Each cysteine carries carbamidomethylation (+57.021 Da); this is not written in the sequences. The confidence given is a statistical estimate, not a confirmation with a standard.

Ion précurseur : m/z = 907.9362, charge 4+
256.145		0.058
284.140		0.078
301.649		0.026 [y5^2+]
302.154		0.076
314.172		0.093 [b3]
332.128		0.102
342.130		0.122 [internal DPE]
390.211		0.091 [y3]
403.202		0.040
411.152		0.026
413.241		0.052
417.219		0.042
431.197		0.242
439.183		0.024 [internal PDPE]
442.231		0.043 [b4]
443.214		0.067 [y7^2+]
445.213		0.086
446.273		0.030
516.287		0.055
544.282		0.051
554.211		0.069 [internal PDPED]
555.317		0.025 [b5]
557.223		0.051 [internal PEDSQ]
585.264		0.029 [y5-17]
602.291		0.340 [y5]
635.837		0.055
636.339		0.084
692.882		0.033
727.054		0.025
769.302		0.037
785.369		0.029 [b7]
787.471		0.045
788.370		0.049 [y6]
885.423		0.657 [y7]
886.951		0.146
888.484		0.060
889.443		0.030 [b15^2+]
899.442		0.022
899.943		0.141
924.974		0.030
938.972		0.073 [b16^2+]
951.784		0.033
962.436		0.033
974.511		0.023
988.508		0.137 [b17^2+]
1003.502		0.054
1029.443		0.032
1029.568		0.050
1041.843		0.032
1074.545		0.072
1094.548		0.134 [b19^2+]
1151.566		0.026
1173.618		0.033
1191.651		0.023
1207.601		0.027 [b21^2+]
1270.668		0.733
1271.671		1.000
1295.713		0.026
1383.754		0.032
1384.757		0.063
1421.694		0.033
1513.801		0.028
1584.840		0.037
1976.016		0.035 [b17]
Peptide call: VVDQIDDGKGNFRFWVVPDPEDSQPWPDQSR [high]
Error: +3.8 ppm | Backbone bonds with an ion: 13 of 30 | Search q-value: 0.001 | Protein match: Putative Efflux transporter, membrane fusion protein (NITINOP_0488, A0A0S4KQK5) | Precursor neutral mass: 3627.716 Da

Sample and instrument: The sample is from Candidatus Nitrospira inopinata. The enzyme used for digestion was trypsin. These are HCD spectra acquired on Q Exactive HF.